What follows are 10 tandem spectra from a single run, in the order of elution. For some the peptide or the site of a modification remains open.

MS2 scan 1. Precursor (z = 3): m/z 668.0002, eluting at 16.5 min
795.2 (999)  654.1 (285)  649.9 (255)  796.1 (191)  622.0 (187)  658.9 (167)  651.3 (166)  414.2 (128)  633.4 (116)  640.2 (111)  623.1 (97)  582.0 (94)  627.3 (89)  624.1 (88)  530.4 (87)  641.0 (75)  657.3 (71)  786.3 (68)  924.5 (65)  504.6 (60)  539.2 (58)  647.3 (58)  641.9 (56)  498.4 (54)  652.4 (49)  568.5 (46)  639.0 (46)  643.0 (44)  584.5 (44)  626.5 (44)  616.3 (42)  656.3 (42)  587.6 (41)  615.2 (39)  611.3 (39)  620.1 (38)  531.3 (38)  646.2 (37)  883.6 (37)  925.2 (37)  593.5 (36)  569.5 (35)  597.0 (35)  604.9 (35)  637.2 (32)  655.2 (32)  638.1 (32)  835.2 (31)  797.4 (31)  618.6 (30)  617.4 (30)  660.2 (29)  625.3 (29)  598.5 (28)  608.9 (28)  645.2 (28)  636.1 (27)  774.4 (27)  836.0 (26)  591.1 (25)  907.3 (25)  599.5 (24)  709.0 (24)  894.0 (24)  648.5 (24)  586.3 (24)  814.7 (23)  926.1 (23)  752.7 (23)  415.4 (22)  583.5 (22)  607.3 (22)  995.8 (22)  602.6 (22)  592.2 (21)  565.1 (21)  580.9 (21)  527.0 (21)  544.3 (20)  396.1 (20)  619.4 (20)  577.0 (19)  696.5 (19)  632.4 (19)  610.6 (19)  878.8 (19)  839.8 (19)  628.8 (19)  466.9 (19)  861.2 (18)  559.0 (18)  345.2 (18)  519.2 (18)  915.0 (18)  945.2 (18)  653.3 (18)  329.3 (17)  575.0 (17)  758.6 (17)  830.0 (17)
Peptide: GPSGDPGKP[Oxidation]GERGHP[Oxidation]GLAGAR (confidence 65%); GPSGDP[Oxidation]GKPGERGHP[Oxidation]GLAGAR (confidence 5%); other (confidence 30%)
The doubt is over which residue is modified.
Marked peaks (top candidate):
- 544.3: y6
- 657.3: y7
- 654.1: y13 2+
- 795.2: y16 2+
- 530.4: y16 3+
- 414.2: b5

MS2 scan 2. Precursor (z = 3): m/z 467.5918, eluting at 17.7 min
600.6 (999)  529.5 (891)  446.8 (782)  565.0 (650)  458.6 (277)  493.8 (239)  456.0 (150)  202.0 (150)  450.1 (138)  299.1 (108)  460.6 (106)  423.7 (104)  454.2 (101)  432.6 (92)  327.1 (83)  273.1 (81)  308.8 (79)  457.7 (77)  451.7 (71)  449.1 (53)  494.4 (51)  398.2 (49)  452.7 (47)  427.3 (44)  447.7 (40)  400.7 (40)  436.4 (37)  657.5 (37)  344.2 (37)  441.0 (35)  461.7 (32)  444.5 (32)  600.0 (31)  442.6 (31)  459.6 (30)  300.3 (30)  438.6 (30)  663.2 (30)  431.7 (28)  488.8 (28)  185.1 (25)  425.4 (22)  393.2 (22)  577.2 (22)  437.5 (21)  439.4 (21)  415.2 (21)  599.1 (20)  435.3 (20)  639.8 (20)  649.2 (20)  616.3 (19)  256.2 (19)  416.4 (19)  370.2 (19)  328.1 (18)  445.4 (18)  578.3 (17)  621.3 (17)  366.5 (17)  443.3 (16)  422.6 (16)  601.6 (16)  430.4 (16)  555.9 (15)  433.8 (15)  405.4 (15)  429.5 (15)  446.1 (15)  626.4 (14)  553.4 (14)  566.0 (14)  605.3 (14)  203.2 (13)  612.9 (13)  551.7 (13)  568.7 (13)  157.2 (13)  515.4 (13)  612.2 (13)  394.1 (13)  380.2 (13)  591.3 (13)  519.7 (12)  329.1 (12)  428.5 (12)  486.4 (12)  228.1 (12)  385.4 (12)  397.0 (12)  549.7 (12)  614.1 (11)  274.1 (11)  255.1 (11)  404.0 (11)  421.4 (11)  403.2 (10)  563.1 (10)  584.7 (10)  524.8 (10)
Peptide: SNAAAAALDK[Carbamidomethyl]KQR (confidence 50%); SNAAAAALDKK[Carbamidomethyl]QR (confidence 25%); other (confidence 25%)
The doubt is over which residue is modified.
Marked peaks (top candidate):
- 458.6: y7 2+
- 493.8: y8 2+
- 529.5: y9 2+
- 565.0: y10 2+
- 600.6: y11 2+
- 657.5: y12 2+
- 202.0: b2
- 273.1: b3
- 344.2: b4
- 415.2: b5
- 327.1: b4-NH3 or b8-H2O 2+

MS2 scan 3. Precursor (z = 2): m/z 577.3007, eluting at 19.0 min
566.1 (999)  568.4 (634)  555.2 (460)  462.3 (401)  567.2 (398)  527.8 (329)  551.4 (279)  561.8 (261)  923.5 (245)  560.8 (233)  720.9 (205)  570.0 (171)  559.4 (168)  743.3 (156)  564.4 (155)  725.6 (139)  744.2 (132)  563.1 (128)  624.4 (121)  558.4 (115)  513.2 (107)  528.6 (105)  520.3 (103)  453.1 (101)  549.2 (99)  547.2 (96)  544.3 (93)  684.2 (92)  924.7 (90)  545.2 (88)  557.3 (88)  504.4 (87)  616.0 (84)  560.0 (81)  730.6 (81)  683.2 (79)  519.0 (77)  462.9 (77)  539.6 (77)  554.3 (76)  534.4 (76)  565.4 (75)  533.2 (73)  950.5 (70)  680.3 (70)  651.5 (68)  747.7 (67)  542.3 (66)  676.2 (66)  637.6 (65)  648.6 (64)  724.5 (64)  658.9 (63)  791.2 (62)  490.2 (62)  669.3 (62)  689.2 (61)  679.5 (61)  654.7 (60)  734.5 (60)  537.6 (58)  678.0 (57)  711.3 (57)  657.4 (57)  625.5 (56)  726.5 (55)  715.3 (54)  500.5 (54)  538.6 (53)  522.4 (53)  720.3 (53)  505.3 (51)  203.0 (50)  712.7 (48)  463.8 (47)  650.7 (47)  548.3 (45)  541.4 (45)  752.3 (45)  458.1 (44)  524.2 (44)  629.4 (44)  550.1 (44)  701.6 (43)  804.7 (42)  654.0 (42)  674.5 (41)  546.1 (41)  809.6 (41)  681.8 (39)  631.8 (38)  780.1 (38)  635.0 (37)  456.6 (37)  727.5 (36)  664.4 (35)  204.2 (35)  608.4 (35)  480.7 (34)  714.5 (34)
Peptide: VMGGGK[Carbamidomethyl]PWHK (confidence 65%); other (confidence 35%)
Marked peaks:
- 752.3: y5
- 923.5: y8
- 462.3: y8 2+
- 527.8: y9 2+
- 684.2: b7
- 504.4: b9 2+
- 549.2: y4-H2O
- 568.4: prec-H2O 2+
- 550.1: y4-H2O isotope
- 924.7: y8 isotope

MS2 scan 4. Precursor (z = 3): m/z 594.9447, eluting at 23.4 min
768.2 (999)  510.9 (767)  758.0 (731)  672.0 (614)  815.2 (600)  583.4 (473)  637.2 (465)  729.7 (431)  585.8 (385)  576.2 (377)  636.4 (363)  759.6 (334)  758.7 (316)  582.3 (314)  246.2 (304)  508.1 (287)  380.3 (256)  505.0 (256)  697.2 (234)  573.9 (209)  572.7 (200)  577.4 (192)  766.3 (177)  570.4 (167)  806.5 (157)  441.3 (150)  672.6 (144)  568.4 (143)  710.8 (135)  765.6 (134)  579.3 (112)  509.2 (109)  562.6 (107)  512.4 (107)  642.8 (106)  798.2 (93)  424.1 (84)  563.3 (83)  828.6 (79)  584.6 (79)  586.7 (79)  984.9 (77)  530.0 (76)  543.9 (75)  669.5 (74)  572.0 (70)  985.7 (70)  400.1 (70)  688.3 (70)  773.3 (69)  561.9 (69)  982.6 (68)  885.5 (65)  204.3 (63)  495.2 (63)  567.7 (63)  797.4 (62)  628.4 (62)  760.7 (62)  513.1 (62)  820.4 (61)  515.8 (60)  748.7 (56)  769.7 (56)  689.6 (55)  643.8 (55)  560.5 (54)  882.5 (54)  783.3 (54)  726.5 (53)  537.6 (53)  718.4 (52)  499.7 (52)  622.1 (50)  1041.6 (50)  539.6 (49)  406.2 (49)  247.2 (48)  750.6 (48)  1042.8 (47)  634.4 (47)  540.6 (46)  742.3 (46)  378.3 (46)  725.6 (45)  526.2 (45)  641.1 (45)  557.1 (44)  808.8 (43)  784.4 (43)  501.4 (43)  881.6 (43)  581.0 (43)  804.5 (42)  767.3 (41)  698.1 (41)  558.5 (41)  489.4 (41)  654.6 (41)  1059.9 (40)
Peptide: GPNGDAGRP[Oxidation]GEP[Oxidation]GLM[Oxidation]GPR (confidence 30%); GPNGDAGRP[Oxidation]GEP[Oxidation]GLMGP[Oxidation]R (confidence 10%); other (confidence 60%)
The doubt is over which residue is modified.
Marked peaks (top candidate):
- 759.6: y7
- 380.3: y7 2+
- 636.4: y12 2+
- 672.0: y13 2+
- 729.7: y14 2+
- 758.0: y15 2+
- 815.2: y16 2+
- 576.2: y17 3+
- 441.3: b5
- 512.4: b6
- 424.1: b5-NH3
- 760.7: y7 isotope

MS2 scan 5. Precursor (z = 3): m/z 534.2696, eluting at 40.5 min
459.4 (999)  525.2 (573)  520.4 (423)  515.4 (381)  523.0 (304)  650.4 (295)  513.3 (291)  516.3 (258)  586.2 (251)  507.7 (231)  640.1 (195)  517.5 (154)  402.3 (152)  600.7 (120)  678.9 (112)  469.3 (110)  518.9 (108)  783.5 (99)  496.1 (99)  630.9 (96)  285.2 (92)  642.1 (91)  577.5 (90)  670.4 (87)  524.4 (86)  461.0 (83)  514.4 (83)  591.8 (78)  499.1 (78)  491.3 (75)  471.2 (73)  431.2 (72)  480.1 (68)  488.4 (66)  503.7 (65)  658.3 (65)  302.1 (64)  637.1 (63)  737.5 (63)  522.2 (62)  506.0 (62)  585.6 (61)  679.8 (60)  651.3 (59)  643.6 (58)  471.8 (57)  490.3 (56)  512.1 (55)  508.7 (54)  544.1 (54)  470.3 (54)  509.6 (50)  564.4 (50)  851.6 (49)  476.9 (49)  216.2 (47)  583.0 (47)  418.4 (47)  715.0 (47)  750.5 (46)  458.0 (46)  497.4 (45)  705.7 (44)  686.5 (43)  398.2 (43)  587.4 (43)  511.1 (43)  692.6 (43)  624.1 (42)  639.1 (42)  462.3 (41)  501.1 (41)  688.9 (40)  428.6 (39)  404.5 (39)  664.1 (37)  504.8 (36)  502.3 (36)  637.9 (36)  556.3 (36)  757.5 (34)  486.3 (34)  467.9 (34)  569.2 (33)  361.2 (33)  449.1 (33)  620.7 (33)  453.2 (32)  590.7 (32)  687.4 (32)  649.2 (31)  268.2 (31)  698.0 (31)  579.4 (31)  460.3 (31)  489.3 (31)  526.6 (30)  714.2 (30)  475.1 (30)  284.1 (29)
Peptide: DGEEIDK[Carbamidomethyl]NQINIR (confidence 65%); DGEEID[Carbamidomethyl]KNQINIR (confidence 5%); other (confidence 30%)
The doubt is over which residue is modified.
Marked peaks (top candidate):
- 402.3: y3
- 515.4: y4
- 757.5: y6
- 586.2: y9 2+
- 650.4: y10 2+
- 496.1: y12 3+
- 302.1: b3
- 431.2: b4
- 600.7: b10 2+
- 520.4: y8-H2O 2+

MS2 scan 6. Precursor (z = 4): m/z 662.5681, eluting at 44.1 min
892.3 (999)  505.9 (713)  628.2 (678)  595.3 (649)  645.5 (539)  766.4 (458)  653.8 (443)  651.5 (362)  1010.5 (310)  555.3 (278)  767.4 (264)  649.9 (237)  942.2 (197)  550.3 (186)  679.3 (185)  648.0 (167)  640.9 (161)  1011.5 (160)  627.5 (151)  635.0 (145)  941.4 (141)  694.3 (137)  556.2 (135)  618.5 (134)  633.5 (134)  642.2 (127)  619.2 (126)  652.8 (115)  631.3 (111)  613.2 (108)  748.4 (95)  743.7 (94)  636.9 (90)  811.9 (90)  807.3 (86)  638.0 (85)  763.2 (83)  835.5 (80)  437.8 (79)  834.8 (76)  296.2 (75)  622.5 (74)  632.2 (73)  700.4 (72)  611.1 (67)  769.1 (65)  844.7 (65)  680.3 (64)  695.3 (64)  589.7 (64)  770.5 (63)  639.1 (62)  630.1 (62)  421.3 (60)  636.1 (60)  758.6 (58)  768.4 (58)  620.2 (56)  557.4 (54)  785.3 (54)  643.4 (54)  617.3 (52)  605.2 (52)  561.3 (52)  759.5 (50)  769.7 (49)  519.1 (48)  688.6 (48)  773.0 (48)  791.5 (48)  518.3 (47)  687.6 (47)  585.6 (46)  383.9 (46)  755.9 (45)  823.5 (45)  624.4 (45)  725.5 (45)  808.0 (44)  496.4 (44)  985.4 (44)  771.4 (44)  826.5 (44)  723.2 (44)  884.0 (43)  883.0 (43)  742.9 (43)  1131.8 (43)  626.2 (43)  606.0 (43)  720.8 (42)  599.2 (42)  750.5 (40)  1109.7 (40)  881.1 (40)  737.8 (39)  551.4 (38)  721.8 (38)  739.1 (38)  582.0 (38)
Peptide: not identified

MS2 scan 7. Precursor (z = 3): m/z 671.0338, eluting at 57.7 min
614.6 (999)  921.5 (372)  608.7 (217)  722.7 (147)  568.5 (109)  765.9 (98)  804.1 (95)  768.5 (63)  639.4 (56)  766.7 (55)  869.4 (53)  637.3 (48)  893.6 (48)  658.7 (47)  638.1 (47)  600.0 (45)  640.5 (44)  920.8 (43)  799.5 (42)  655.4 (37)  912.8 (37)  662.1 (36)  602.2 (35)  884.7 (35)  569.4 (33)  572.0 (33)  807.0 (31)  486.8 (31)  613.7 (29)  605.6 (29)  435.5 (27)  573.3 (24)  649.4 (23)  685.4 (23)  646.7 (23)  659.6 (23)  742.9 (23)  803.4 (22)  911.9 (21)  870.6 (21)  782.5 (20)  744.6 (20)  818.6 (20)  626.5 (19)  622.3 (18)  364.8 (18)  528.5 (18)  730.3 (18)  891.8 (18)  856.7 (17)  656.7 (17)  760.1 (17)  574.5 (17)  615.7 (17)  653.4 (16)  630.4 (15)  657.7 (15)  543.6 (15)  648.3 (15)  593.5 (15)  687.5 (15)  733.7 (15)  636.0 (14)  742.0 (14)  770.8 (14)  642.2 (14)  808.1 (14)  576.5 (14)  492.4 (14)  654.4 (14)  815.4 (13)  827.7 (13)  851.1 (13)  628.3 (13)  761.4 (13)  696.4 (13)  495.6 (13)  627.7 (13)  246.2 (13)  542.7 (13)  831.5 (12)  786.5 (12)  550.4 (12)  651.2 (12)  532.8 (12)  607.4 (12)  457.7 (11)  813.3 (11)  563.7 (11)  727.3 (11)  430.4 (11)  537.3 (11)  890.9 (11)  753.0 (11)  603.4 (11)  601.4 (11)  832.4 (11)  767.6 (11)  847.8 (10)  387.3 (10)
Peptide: not identified

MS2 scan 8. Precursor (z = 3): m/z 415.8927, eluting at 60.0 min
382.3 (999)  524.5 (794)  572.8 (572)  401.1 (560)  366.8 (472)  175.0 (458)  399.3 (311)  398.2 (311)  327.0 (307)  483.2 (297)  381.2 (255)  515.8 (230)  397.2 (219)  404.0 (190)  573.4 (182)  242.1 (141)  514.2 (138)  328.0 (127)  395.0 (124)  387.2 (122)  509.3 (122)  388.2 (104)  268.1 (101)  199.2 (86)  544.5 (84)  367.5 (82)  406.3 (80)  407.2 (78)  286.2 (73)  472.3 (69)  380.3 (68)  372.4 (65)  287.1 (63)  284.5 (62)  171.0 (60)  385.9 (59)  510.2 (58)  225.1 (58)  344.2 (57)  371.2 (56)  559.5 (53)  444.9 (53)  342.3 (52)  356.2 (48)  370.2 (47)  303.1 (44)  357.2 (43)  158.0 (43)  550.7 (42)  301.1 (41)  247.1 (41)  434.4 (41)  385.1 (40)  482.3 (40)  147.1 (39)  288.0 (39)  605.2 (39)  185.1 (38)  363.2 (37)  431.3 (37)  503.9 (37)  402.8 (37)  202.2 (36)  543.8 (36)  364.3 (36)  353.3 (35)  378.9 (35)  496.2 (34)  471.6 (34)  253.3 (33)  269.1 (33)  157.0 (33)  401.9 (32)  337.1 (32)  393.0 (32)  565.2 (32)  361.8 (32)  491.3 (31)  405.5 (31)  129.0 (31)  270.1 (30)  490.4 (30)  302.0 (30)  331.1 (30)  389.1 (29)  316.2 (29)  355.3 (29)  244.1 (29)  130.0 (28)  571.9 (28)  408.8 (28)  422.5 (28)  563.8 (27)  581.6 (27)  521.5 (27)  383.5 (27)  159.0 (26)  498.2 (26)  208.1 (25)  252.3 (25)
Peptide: TPWELK[Carbamidomethyl]WTK (confidence 40%); other (confidence 60%)
Marked peaks:
- 147.1: y1
- 366.8: y5 2+
- 524.5: y7 2+
- 572.8: y8 2+
- 382.3: y8 3+
- 199.2: b2
- 514.2: b4

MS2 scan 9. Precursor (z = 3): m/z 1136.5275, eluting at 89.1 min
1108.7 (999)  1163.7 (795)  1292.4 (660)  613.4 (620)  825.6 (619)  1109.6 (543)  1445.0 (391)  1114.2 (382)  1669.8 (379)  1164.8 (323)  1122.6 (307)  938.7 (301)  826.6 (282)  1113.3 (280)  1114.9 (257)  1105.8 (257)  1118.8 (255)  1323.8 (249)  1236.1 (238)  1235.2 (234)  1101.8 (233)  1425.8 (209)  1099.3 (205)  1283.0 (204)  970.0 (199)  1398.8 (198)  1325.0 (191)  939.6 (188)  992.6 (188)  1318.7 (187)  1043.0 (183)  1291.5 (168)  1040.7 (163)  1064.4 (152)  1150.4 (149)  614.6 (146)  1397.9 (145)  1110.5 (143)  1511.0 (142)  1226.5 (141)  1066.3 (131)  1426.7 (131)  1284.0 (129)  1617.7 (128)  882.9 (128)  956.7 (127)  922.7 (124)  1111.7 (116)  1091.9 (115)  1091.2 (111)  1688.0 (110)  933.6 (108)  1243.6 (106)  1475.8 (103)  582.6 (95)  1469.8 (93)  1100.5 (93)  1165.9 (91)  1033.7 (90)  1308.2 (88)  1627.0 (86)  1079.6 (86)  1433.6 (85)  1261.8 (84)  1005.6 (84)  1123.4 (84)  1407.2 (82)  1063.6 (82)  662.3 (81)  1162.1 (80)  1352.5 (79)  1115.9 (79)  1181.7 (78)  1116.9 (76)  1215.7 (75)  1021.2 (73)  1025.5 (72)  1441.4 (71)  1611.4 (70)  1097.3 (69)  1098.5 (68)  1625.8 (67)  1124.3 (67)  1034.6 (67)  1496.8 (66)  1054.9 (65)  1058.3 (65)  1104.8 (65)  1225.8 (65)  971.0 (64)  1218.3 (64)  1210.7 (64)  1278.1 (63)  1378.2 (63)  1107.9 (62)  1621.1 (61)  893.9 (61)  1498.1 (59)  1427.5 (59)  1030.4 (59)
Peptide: LMNERDYWPGYAEGNTWC[Carbamidomethyl]PGALPDPEIVR at M+1 (confidence 85%); LMNERDYWPGYAEGN[Deamidated]TWC[Carbamidomethyl]PGALPDPEIVR (confidence 15%)
The extra dalton could be deamidation or an isotope peak.
Cleavages seen: 13 of 28; From protein: Nebulin-related-anchoring protein (Nrap, Q80XB4)
Marked peaks (top candidate):
- 613.4: y5
- 825.6: y7
- 938.7: y8
- 1163.7: y11
- 582.6: y11 2+
- 1323.8: y12
- 1101.8: y20 2+
- 1150.4: y21 2+
- 1325.0: y23 2+
- 922.7: b7
- 1108.7: b8
- 1425.8: b11
- 1496.8: b12
- 1625.8: b13
- 1122.6: b18 2+
- 1235.2: b21 2+
- 1397.9: b24 2+
- 1511.0: b26 2+
- 992.6: y9-NH3
- 1033.7: b17-H2O 2+
- 1162.1: b19-H2O 2+
- 614.6: y5 isotope
- 826.6: y7 isotope
- 939.6: y8 isotope
- 1109.6: b8 isotope
- 1164.8: y11 isotope
- 1426.7: b11 isotope

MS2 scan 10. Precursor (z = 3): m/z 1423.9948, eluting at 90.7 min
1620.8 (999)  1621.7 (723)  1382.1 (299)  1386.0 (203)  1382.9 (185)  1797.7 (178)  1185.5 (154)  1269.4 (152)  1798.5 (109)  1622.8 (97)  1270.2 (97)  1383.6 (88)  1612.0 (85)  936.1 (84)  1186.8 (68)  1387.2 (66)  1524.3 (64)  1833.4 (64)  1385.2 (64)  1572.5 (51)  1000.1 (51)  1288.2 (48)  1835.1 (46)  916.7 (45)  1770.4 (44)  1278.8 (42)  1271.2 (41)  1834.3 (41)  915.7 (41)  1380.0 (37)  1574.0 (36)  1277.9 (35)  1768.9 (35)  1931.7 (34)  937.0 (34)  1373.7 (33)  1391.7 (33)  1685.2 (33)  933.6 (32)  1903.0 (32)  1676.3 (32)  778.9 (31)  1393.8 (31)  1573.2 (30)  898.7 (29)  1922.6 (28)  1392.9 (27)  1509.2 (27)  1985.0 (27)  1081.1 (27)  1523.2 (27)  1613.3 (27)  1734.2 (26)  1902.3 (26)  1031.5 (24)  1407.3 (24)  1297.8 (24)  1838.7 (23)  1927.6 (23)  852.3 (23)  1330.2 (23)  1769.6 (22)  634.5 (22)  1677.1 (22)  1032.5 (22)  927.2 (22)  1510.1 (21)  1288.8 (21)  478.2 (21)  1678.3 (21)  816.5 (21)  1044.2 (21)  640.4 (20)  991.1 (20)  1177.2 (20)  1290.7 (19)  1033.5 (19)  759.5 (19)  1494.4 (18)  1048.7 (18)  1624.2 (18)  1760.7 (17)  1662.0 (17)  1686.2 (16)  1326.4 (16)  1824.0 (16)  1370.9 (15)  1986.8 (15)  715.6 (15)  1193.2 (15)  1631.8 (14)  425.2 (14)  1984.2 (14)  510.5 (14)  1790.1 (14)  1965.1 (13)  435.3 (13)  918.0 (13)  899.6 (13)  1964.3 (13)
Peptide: GVSS[Phospho]PVAGPAQPPPWPQPAPWSQPAFYDSSEQIASRDER (confidence 50%); other (confidence 50%)
Marked peaks:
- 936.1: y16 2+
- 1185.5: y20 2+
- 1269.4: y22 2+
- 1382.1: y24 2+
- 1523.2: y26 2+
- 1031.5: b11
- 933.6: b11-H3PO4
- 1044.2: b21-H3PO4 2+

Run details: The analysed material came from Mus musculus. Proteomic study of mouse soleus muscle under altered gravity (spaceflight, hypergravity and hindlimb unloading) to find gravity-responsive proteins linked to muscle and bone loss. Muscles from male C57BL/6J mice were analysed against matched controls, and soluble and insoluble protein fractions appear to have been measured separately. Recorded for this sample: strain: C57BL/6J; material: soleus muscle; treatment: hypergravity. Proteins were subjected to digestion with trypsin. Instrument | LTQ Orbitrap Elite. The fragment scans are low resolution (about ±0.5 m/z).